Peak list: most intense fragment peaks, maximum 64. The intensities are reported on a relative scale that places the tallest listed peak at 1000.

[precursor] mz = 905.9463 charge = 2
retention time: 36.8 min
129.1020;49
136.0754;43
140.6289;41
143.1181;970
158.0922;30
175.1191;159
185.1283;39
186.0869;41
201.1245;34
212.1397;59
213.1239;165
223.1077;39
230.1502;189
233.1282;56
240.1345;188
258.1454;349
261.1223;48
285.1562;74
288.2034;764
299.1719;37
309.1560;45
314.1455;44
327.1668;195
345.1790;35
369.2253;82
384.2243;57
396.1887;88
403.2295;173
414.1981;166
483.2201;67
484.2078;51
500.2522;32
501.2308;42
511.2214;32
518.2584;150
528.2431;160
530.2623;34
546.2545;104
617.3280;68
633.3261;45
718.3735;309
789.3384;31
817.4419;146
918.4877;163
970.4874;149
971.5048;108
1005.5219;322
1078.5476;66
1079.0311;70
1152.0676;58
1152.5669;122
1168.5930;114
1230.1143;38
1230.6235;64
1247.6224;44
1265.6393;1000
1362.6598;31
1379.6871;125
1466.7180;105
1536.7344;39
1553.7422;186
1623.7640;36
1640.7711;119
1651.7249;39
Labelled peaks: {"175.1191": "y1", "288.2034": "y2", "403.2295": "y3", "518.2584": "y4", "617.3280": "y5", "718.3735": "y6", "817.4419": "y7", "918.4877": "y8", "1005.5219": "y9", "1168.5930": "y10", "1265.6393": "y11", "633.3261": "y11 2+", "1379.6871": "y12", "1466.7180": "y13", "1553.7422": "y14", "1640.7711": "y15", "258.1454": "b2", "345.1790": "b3", "546.2545": "b5", "158.0922": "y1-NH3", "500.2522": "y4-H2O", "501.2308": "y4-NH3", "1247.6224": "y11-H2O", "1362.6598": "y12-NH3", "1536.7344": "y14-NH3", "1623.7640": "y15-NH3", "240.1345": "b2-H2O", "327.1668": "b3-H2O", "414.1981": "b4-H2O", "528.2431": "b5-H2O", "789.3384": "b7-NH3", "143.1181": "a1", "230.1502": "a2", "201.1245": "int. TV", "233.1282": "int. PY-CO", "261.1223": "int. PY", "136.0754": "Imm-Y"}
Likeliest peptide: (cam)-ISSSNPYSTVTVDDIR [leaning]
Measured neutral mass: 1809.878 Da

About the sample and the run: The sample was obtained from Sus scrofa domesticus. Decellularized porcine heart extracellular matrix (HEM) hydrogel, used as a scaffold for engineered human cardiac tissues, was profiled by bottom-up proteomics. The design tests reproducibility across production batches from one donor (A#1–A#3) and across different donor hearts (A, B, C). Porcine hearts decellularized and processed to ECM hydrogel; bottom-up proteomics digestion; LC-MS/MS on Q Exactive HF. Experimental condition: material: decellularized heart extracellular matrix hydrogel. Protein digestion was performed with trypsin. Instrument: Q Exactive HF (fragmentation by HCD).